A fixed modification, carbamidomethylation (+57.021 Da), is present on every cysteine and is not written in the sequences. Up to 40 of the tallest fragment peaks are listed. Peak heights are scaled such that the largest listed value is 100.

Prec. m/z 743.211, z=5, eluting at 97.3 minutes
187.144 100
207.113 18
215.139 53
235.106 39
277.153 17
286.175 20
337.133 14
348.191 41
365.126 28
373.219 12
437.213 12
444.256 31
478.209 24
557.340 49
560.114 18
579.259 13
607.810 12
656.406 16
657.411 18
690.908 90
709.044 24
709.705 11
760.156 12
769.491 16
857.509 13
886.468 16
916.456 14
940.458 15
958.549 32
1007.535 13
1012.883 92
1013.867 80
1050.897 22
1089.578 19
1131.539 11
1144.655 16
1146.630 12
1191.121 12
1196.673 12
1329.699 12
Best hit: TLAYLLPAIVHINHQPYLERGDGPICLVLAPTR at M+1 (90%)
Modified residues: only the fixed ones | Chemical formula: C170H272N46O45S | Calculated monoisotopic mass: 3710.0130 Da | Taxon: Homo sapiens
Marked peaks: 187.144 a2, 215.139 b2, 286.175 b3, 348.191 int. LAY, 373.219 y3, 444.256 y4, 557.340 y5, 656.406 y6, 657.411 y6 13C, 769.491 y7, 1012.883 y27+++, 1196.673 y11

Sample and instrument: organism=Homo sapiens. Proteins were cut into peptides with trypsin. Fragmentation used: HCD.